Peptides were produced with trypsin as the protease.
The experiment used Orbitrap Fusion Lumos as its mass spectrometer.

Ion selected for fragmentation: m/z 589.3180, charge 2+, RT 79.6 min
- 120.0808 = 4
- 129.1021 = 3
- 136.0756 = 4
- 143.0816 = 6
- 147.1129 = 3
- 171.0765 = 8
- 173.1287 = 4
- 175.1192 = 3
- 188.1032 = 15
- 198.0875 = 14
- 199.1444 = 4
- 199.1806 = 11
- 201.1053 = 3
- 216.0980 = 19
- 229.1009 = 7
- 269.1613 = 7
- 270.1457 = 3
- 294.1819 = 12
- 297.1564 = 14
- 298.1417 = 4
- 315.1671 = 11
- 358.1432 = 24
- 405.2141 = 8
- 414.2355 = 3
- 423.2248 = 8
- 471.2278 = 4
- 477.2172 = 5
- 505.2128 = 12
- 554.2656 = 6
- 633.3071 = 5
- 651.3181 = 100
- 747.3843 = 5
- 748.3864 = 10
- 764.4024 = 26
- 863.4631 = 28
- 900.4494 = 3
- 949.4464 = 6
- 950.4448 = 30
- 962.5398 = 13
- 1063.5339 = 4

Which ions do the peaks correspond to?
147.1129 = y1 +K | 294.1819 = y2 +F | 423.2248 = y3 +E | 554.2656 = y4 +M | 651.3181 = y5 +P | 764.4024 = y6 +I | 863.4631 = y7 +V | 962.5398 = y8 +V | 216.0980 = b2 +NT | 315.1671 = b3 +V | 414.2355 = b4 +V | 129.1021 = y1-18 | 405.2141 = y3-18 | 633.3071 = y5-18 | 198.0875 = b2-18 | 297.1564 = b3-18 | 298.1417 = b3-17 | 188.1032 = a2 | 199.1444 = VV internal | 201.1053 = PM-28 internal | 229.1009 = PM internal | 358.1432 = PME internal | 471.2278 = IPME internal | 505.2128 = PMEF internal | 120.0808 = immonium F

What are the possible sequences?
NTVVIPMEFK
Estimated confidence: 0.99

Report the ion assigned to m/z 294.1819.
m/z 294.1819 is y2: the last 2 residues (FK), charge 1+.

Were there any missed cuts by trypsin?
No missed sites.